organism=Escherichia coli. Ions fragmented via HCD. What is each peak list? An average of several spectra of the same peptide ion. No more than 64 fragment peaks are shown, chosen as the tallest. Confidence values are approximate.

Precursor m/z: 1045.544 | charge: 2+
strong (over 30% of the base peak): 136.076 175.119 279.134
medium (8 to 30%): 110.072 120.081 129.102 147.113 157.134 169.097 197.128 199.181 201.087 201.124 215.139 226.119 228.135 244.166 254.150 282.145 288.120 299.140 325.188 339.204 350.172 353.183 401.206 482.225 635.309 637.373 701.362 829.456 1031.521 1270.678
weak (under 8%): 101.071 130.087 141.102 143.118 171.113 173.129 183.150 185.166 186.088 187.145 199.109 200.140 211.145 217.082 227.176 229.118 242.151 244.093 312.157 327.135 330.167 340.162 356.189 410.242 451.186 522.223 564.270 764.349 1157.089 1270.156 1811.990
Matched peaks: 279.13: y2 +PY | 350.17: y3 +A | 215.14: b2 +IT | 330.17: b3 +D | 401.21: b4 +A | 564.27: b5 +Y | 635.31: b6 +A | 764.35: b7 +E | 1811.99: b17 | 197.13: b2-H2O | 312.16: b3-H2O | 187.15: a2 | 288.12: int(TDA) | 339.20: int(PQI) | 340.16: int(NPQ) | 410.24: int(PQIA) | 451.19: int(TDAY) | 637.37: int(PQIANL) | 101.07: Q immonium | 136.08: Y immonium
Sequence: ITDAYAENPQIANLLLAPY, probable, 90%
PTMs: none; Chemical formula: C96H148N22O30; Bond coverage: 8 of 18; From protein: 6-phosphogluconate dehydrogenase, decarboxylating (gnd, P00350); Order not shown by the fragments: I1-T2, N8-L16, P18-Y19